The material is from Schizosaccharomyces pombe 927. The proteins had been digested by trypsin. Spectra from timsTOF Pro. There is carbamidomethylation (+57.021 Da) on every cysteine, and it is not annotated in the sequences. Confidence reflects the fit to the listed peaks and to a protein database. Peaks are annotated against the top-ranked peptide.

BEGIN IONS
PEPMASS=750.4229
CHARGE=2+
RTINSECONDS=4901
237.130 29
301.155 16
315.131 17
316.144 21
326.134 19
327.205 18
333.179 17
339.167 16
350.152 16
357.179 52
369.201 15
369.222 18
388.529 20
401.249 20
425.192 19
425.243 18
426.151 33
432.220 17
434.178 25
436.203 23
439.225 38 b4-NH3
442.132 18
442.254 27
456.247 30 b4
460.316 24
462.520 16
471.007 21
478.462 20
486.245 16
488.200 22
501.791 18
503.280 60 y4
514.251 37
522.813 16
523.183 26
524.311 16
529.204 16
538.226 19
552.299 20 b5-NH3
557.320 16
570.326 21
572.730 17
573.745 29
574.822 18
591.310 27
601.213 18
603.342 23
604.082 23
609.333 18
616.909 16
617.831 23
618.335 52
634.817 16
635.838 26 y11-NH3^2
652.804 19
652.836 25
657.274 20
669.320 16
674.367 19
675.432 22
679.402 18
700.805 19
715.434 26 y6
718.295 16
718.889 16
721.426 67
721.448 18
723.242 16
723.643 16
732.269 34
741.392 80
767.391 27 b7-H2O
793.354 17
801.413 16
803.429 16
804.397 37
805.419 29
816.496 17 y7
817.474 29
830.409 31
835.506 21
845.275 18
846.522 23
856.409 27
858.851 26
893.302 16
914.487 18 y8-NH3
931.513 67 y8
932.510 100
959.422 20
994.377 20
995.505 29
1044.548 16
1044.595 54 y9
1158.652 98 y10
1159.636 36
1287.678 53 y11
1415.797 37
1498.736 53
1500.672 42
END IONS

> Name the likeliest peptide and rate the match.
VIENLDTLVNLEK
Conf.: confident